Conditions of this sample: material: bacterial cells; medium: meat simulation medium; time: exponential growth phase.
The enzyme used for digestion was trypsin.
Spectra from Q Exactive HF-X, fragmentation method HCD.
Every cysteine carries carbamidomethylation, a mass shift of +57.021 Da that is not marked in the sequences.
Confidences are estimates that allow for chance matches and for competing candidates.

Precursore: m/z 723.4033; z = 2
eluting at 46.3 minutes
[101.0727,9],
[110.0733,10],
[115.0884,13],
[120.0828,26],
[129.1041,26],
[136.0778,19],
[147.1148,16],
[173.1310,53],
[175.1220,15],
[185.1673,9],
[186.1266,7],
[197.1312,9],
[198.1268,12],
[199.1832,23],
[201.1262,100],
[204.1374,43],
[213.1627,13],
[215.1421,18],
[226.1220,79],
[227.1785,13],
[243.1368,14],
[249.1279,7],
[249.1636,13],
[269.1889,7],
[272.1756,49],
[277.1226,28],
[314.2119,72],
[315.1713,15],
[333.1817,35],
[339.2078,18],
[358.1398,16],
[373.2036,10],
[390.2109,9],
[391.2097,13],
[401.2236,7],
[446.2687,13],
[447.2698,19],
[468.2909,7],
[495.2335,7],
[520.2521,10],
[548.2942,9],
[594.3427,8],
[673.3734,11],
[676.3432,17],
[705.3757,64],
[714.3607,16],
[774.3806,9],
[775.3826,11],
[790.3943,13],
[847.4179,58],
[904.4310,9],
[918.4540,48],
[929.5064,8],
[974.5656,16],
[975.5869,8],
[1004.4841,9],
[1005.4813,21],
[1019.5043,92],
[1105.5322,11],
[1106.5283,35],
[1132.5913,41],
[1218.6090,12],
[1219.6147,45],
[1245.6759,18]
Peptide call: TVIITAGNGAFEPR
Confidence: firm
Also possible: none close
Modified residues: none | Theoretical neutral mass: 1444.7674 Da | Cleavages seen: 10 of 13
Peaks accounted for:
120.0828  F immonium
173.1310  a2
175.1220  y1
185.1673  VI-CO internal
197.1312  IT-H2O internal
199.1832  II-CO internal
201.1262  b2
213.1627  VI internal
215.1421  IT internal
227.1785  II internal
249.1279  FE-CO internal
272.1756  y2
277.1226  FE internal
314.2119  b3
401.2236  y3
548.2942  y4
790.3943  y7
847.4179  y8
918.4540  y9
1019.5043  y10
1132.5913  y11
1245.6759  y12